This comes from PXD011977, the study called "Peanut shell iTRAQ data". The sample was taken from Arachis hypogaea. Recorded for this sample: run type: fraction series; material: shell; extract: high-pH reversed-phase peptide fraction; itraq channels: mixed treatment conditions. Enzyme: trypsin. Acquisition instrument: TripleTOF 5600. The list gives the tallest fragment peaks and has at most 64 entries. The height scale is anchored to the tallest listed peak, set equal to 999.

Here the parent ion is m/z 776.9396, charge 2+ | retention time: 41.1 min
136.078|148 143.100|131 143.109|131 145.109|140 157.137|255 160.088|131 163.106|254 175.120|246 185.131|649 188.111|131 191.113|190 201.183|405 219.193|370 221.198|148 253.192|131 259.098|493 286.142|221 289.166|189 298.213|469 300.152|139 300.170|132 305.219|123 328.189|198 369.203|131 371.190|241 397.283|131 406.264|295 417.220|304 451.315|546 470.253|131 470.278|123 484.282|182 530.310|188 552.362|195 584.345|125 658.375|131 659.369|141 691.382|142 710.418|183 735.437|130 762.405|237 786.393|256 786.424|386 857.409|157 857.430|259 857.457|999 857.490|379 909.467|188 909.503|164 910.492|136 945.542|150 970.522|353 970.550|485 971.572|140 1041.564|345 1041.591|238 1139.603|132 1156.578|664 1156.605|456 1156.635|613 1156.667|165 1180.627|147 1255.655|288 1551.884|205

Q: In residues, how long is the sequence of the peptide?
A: It contains 14 residues.

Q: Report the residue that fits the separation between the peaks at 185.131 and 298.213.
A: Subtraction gives 113.082, which matches the residue mass of leucine or isoleucine (L/I) (113.084).

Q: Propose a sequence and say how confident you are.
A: IALVDALAQQIQNR
Reliability: firm, 99%

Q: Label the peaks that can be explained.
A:
175.12  y1
289.17  y2
417.22  y3
530.31  y4
658.38  y5
786.42  y6
857.46  y7
970.55  y8
1041.59  y9
1156.61  y10
1255.66  y11
185.13  b2
298.21  b3
397.28  b4
1139.60  y10-NH3
157.14  a2
286.14  internal VDA
328.19  internal LVD

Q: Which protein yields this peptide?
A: dynamin GTPase (Ahy_A08g040720, A0A445C0J8), residues 286 to 299; number of other genes with the same peptide: 1.